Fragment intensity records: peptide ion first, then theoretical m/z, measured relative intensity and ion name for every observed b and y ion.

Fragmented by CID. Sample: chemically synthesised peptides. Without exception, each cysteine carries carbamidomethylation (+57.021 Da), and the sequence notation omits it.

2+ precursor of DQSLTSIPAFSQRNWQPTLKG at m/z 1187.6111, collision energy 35
331.12:1 (b3)
418.27:1 (y4)
444.21:1 (b4)
515.32:23 (y5)
545.26:2 (b5)
614.33:4 (y10²⁺)
632.29:2 (b6)
643.38:1 (y6)
657.85:1 (y11²⁺)
716.36:1 (b13²⁺)
731.38:1 (y12²⁺)
745.37:2 (b7)
766.90:1 (y13²⁺)
773.39:1 (b14²⁺)
815.43:19 (y14²⁺)
829.46:3 (y7)
842.43:1 (b8)
866.43:1 (b15²⁺)
871.97:3 (y15²⁺)
913.46:2 (b9)
915.49:7 (y16²⁺)
930.46:1 (b16²⁺)
943.50:3 (y8)
966.01:9 (y17²⁺)
978.98:1 (b17²⁺)
1022.55:5 (y18²⁺)
1029.51:1 (b18²⁺)
1060.53:1 (b10)
1066.07:10 (y19²⁺)
1086.05:2 (b19²⁺)
1099.60:6 (y9)
1130.10:86 (y20²⁺)
1147.56:1 (b11)
1150.10:2 (b20²⁺)
1227.66:3 (y10)
1275.62:1 (b12)
1314.69:17 (y11)
1431.72:4 (b13)
1461.76:7 (y12)
1532.80:3 (y13)
1545.77:4 (b14)
1629.85:100 (y14)
1731.84:7 (b15)
1742.93:3 (y15)
1829.97:4 (y16)
1859.90:39 (b16)
1931.01:2 (y17)
1956.96:1 (b17)

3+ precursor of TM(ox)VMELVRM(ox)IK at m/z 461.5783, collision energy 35
147.11:1 (y1)
204.12:1 (y3²⁺)
249.09:6 (b2)
260.20:1 (y2)
282.17:1 (y4²⁺)
331.70:1 (y5²⁺)
348.16:2 (b3)
388.25:4 (y6²⁺)
452.77:7 (y7²⁺)
479.20:1 (b4)
518.29:21 (y8²⁺)
562.27:1 (b9²⁺)
563.33:1 (y4)
567.82:100 (y9²⁺)
608.24:1 (b5)
618.81:1 (b10²⁺)
641.34:13 (y10²⁺)
662.40:1 (y5)
721.33:1 (b6)
775.49:1 (y6)
820.39:1 (b7)
904.53:1 (y7)
976.50:1 (b8)
1035.57:1 (y8)
1123.53:1 (b9)

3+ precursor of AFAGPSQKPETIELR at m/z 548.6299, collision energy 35
175.12:1 (y1)
209.13:1 (y3²⁺)
219.11:18 (b2)
265.67:1 (y4²⁺)
288.20:3 (y2)
290.15:8 (b3)
316.19:1 (y5²⁺)
347.17:8 (b4)
394.21:1 (b8²⁺)
417.25:2 (y3)
429.24:7 (y7²⁺)
442.73:1 (b9²⁺)
444.22:1 (b5)
493.29:3 (y8²⁺)
507.26:1 (b10²⁺)
530.33:2 (y4)
531.26:2 (b6)
557.78:1 (b11²⁺)
600.83:2 (y10²⁺)
614.32:1 (b12²⁺)
631.38:2 (y5)
649.36:71 (y11²⁺)
659.31:2 (b7)
677.87:89 (y12²⁺)
678.84:11 (b13²⁺)
713.39:100 (y13²⁺)
760.42:1 (y6)
787.41:4 (b8)
857.47:3 (y7)
884.46:1 (b9)
985.57:1 (y8)
1013.51:1 (b10)
1113.63:1 (y9)
1114.55:1 (b11)
1227.64:1 (b12)

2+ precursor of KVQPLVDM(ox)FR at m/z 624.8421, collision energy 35
175.12:2 (y1)
228.17:6 (b2)
322.19:7 (y2)
333.22:1 (b6²⁺)
342.16:1 (y5²⁺)
356.23:13 (b3)
447.23:9 (y7²⁺)
453.28:2 (b4)
464.25:2 (b8²⁺)
469.22:23 (y3)
511.26:10 (y8²⁺)
566.37:7 (b5)
584.25:37 (y4)
665.43:6 (b6)
683.32:13 (y5)
780.46:21 (b7)
796.40:7 (y6)
893.45:100 (y7)
927.50:2 (b8)
1021.51:19 (y8)
1074.57:6 (b9)
1120.58:20 (y9)

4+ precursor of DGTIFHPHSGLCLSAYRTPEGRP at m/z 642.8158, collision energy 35
271.48:1 (y7³⁺)
272.17:1 (y2)
274.10:6 (b3)
278.15:1 (y5²⁺)
302.48:1 (b8³⁺)
328.67:1 (y6²⁺)
329.19:6 (y3)
331.49:1 (b9³⁺)
336.16:1 (b6²⁺)
349.52:1 (y9³⁺)
350.50:1 (b10³⁺)
378.53:1 (y10³⁺)
387.19:2 (b4)
388.19:1 (b11³⁺)
406.72:1 (y7²⁺)
416.22:1 (y11³⁺)
441.54:1 (b12³⁺)
453.22:3 (b8²⁺)
458.24:1 (y4)
469.57:2 (y12³⁺)
479.23:2 (b13³⁺)
488.25:7 (y8²⁺)
496.73:2 (b9²⁺)
523.77:7 (y9²⁺)
525.24:4 (b10²⁺)
526.27:1 (y14³⁺)
534.26:3 (b5)
555.28:9 (y15³⁺)
555.29:9 (y5)
567.29:19 (y10²⁺)
581.79:6 (b11²⁺)
586.28:4 (b16³⁺)
623.83:19 (y11²⁺)
633.32:19 (y17³⁺)
656.34:2 (y6)
661.80:5 (b12²⁺)
671.31:8 (b6)
671.99:3 (b18³⁺)
679.00:9 (y18³⁺)
703.85:27 (y12²⁺)
704.34:27 (b19³⁺)
718.34:6 (b13²⁺)
747.36:2 (b20³⁺)
760.39:13 (y13²⁺)
761.86:2 (b14²⁺)
766.36:100 (b21³⁺)
768.37:2 (b7)
788.90:13 (y14²⁺)
797.38:3 (b15²⁺)
799.40:15 (y21³⁺)
812.44:3 (y7)
818.40:4 (b22³⁺)
818.41:4 (y22³⁺)
832.41:26 (y15²⁺)
878.91:1 (b16²⁺)
900.94:14 (y16²⁺)
905.43:6 (b8)
949.47:53 (y17²⁺)
975.50:1 (y8)
992.46:1 (b9)
1007.48:1 (b18²⁺)
1018.00:1 (y18²⁺)
1046.54:1 (y9)
1049.48:1 (b10)
1091.53:1 (y19²⁺)
1120.53:1 (b20²⁺)
1133.57:1 (y10)
1149.04:1 (b21²⁺)
1162.56:1 (b11)
1198.60:1 (y21²⁺)
1227.09:1 (b22²⁺)
1227.11:1 (y22²⁺)
1246.65:1 (y11)
1322.59:1 (b12)

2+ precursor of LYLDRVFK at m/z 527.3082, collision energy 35
275.18:1 (y4²⁺)
277.15:27 (b2)
294.18:11 (y2)
331.19:1 (b5²⁺)
389.23:26 (y6²⁺)
390.24:5 (b3)
393.25:4 (y3)
454.26:5 (b7²⁺)
470.77:43 (y7²⁺)
505.27:36 (b4)
549.35:35 (y4)
661.37:9 (b5)
664.38:25 (y5)
760.44:36 (b6)
777.46:100 (y6)
907.50:49 (b7)
940.53:13 (y7)

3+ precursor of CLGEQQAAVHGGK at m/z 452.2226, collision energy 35
131.08:1 (y3²⁺)
147.11:1 (y1)
199.61:1 (y4²⁺)
204.13:1 (y2)
249.15:1 (y5²⁺)
261.16:3 (y3)
274.12:12 (b2)
284.66:3 (y6²⁺)
320.18:2 (y7²⁺)
331.14:3 (b3)
384.21:3 (y8²⁺)
398.21:6 (y4)
460.19:3 (b4)
497.28:9 (y5)
512.76:5 (y10²⁺)
541.27:100 (y11²⁺)
547.76:1 (b10²⁺)
568.32:18 (y6)
576.27:1 (b11²⁺)
588.24:3 (b5)
597.81:9 (y12²⁺)
639.36:11 (y7)
716.30:5 (b6)
767.42:2 (y8)
787.34:2 (b7)
858.38:1 (b8)
895.47:1 (y9)
957.45:1 (b9)
1081.54:1 (y11)

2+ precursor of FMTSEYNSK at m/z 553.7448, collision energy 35
234.14:2 (y2)
256.13:1 (y4²⁺)
279.12:24 (b2)
348.19:4 (y3)
364.17:1 (y6²⁺)
380.16:11 (b3)
414.69:1 (y7²⁺)
467.20:2 (b4)
480.21:2 (y8²⁺)
511.25:11 (y4)
596.24:3 (b5)
640.29:6 (y5)
727.33:17 (y6)
759.30:2 (b6)
828.37:100 (y7)
873.34:1 (b7)
959.41:4 (y8)
960.38:4 (b8)